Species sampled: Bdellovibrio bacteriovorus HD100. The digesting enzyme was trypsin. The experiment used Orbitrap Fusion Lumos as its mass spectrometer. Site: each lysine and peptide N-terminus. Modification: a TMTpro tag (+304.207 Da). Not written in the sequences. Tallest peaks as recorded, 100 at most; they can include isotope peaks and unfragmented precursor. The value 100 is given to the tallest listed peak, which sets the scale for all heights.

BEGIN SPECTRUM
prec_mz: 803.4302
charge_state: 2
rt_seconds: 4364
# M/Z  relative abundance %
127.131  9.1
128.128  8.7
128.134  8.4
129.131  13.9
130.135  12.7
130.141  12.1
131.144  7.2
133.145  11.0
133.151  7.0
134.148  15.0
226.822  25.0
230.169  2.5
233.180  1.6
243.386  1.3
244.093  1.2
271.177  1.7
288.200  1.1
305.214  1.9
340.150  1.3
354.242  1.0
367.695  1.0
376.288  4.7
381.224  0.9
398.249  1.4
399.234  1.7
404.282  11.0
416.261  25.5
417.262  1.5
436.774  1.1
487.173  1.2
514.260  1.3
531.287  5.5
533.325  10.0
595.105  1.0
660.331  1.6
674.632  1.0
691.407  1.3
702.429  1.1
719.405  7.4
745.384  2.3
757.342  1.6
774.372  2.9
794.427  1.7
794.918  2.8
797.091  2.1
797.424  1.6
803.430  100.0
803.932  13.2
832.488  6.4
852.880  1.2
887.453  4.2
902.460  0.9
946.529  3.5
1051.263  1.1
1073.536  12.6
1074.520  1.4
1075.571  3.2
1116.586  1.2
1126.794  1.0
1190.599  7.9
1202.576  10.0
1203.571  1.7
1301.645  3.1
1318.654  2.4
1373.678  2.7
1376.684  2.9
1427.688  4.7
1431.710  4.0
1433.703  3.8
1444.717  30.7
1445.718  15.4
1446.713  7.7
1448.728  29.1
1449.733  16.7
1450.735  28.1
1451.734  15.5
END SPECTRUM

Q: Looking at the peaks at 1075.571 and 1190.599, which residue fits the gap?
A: It works out to 115.028, which fits aspartate (D) (residue mass 115.027).

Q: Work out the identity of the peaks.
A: y2+ at 288.20 | y3+ at 416.26 | y4+ at 531.29 | y5+ at 660.33 | y6+ at 774.37 | y7+ at 887.45 | y8+ at 1073.54 | y9+ at 1202.58 | b1+ at 404.28 | b2+ at 533.33 | b3+ at 719.41 | b4+ at 832.49 | b5+ at 946.53 | b6+ at 1075.57 | b7+ at 1190.60 | b8+ at 1318.65 | y2-NH3+ at 271.18 | y3-H2O+ at 398.25 | y3-NH3+ at 399.23 | y4-NH3+ at 514.26 | y6-NH3+ at 757.34 | a1+ at 376.29 | a3+ at 691.41 | precursor-H2O++ at 794.43 | precursor-NH3++ at 794.92 | precursor++ at 803.43 | internal NE at 244.09 | cleaved tag at 305.21 | reporter at 127.13 | reporter at 128.13 | reporter at 128.13 | reporter at 129.13 | reporter at 130.14 | reporter at 130.14 | reporter at 131.14 | reporter at 133.15 | reporter at 133.15 | reporter at 134.15 | y3+ isotope at 417.26 | precursor++ isotope at 803.93 | y9+ isotope at 1203.57

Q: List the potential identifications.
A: VEWLNEDQLR
Est. probability: 95%

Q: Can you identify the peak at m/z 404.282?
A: The signal at m/z 404.282 corresponds to b1+, namely the first residue (V), charge 1+.

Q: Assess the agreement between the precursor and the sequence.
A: The error is -1.5 ppm, given a calculated m/z of 803.4314.

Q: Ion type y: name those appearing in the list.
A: y2, y3, y4, y5, y6, y7, y8 and y9.